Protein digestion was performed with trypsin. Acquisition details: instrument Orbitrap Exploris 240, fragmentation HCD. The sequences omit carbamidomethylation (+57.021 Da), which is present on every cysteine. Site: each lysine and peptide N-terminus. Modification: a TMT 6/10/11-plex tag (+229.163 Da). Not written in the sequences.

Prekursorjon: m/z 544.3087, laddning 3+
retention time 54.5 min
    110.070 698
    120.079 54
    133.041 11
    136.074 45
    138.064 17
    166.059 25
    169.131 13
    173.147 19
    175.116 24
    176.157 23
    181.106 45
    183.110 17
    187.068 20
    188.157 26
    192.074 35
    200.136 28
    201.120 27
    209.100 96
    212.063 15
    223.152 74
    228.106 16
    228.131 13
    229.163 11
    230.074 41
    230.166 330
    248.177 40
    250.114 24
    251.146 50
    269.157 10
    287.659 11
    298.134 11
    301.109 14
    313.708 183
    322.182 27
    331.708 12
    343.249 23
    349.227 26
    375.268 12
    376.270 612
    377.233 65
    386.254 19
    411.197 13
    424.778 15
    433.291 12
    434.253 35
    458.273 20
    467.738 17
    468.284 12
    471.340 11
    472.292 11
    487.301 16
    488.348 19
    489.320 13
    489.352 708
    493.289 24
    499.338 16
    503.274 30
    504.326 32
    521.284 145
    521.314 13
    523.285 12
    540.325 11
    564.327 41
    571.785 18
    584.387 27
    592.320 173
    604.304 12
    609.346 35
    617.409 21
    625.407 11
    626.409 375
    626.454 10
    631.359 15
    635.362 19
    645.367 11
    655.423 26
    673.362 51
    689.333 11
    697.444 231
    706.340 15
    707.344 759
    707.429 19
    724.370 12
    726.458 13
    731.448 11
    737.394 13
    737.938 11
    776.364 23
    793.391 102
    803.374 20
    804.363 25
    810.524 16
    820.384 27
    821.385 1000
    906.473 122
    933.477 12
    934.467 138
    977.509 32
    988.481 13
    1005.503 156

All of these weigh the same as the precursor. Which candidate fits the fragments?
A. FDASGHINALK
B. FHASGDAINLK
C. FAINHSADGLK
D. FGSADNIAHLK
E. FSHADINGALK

Answer: D (FGSADNIAHLK).

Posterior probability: 0.99
Peak labels: 110.07 immonium H; 120.08 immonium F; 181.11 int AH-CO; 187.07 int AD; 200.14 int NI-CO; 209.10 int AH; 223.15 int HL-CO; 228.13 int NI; 230.07 int DN; 230.17 intact tag; 251.15 int HL; 301.11 int ADN; 313.71 y3^2; 322.18 int IAH; 349.23 y4^2; 376.27 y1; 377.23 b1; 434.25 b2; 471.34 y2-H2O; 489.35 y2; 493.29 a3; 503.27 b3-H2O; 521.28 b3; 564.33 a4; 571.79 b9^2; 592.32 b4; 626.41 y3; 689.33 b5-H2O; 697.44 y4; 707.34 b5; 793.39 a6; 803.37 b6-H2O; 804.36 b6-NH3; 810.52 y5; 821.39 b6; 906.47 a7; 934.47 b7; 977.51 a8; 988.48 b8-NH3; 1005.50 b8